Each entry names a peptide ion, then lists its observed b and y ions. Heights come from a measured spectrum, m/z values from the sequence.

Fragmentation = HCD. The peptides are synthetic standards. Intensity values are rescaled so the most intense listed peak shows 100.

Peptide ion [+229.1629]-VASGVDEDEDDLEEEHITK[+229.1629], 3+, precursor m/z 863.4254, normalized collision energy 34
[329.2386,19] "b1"
[364.2368,30] "y4^2"
[376.2757,25] "y1"
[400.2757,12] "b2"
[428.7581,7] "y5^2"
[477.3234,100] "y2"
[487.3078,7] "b3"
[493.2794,6] "y6^2"
[544.3292,8] "b4"
[557.8007,6] "y7^2"
[590.4075,56] "y3"
[614.3428,12] "y8^2"
[643.3976,24] "b5"
[671.8562,6] "y9^2"
[727.4664,31] "y4"
[729.3697,3] "y10^2"
[758.4246,24] "b6"
[793.8910,4] "y11^2"
[851.4045,3] "y12^2"
[856.5090,14] "y5"
[887.4672,17] "b7"
[915.9258,3] "y13^2"
[985.5516,11] "y6"
[999.9343,14] "b16^2"
[1002.4941,17] "b8"
[1056.4763,4] "b17^2"
[1095.0002,2] "y17^2"
[1114.5941,8] "y7"
[1130.5188,2] "y18^2"
[1131.5367,6] "b9"
[1227.6782,2] "y8"
[1246.5636,9] "b10"
[1342.7052,1] "y9"
[1361.5906,26] "b11"
[1474.6747,4] "b12"
[1603.7173,3] "b13"
[1732.7599,2] "b14"
[1861.8025,3] "b15"

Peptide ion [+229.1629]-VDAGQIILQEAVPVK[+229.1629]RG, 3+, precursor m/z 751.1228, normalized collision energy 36
[329.2386,21] "b1"
[393.2634,26] "y5^2"
[442.7976,11] "y6^2"
[444.2656,42] "b2"
[478.3161,32] "y7^2"
[515.3027,11] "b3"
[542.8375,5] "y8^2"
[572.3242,11] "b4"
[606.8668,16] "y9^2"
[663.4088,16] "y10^2"
[700.3827,100] "b5"
[719.9508,11] "y11^2"
[776.4928,5] "y12^2"
[785.5195,79] "y5"
[813.4668,84] "b6"
[869.0328,5] "y14^2"
[884.5879,16] "y6"
[904.5514,16] "y15^2"
[926.5508,42] "b7"
[955.6250,21] "y7"
[962.0649,16] "y16^2"
[1039.6349,21] "b8"
[1084.6676,21] "y8"
[1212.7262,21] "y9"
[1325.8103,21] "y10"
[1438.8943,11] "y11"

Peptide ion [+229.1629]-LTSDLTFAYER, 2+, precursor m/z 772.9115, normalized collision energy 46
[175.1190,73] "y1"
[304.1616,8] "y2"
[343.2543,32] "b1"
[444.3019,13] "b2"
[467.2249,7] "y3"
[531.3340,8] "b3"
[538.2620,8] "y4"
[646.3609,100] "b4"
[685.3304,8] "y5"
[759.4450,27] "b5"
[786.3781,4] "y6"
[860.4927,20] "b6"
[899.4622,17] "y7"
[1007.5611,3] "b7"
[1014.4891,2] "y8"
[1078.5981,1] "b8"
[1101.5211,2] "y9"
[1202.5688,3] "y10"

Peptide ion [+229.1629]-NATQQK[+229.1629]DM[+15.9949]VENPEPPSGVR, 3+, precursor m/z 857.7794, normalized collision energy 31
[175.1190,11] "y1"
[344.2131,6] "b1"
[415.2502,6] "b2"
[565.3401,11] "b6^2"
[612.3464,100] "y6"
[622.8536,61] "b7^2"
[696.3713,6] "b8^2"
[745.9055,11] "b9^2"
[810.4268,22] "b10^2"
[838.4418,28] "y8"
[867.4482,33] "b11^2"
[952.4847,17] "y9"
[980.4960,72] "b13^2"
[1081.5272,11] "y10"
[1199.1096,6] "b18^2"
[1327.6311,11] "y12"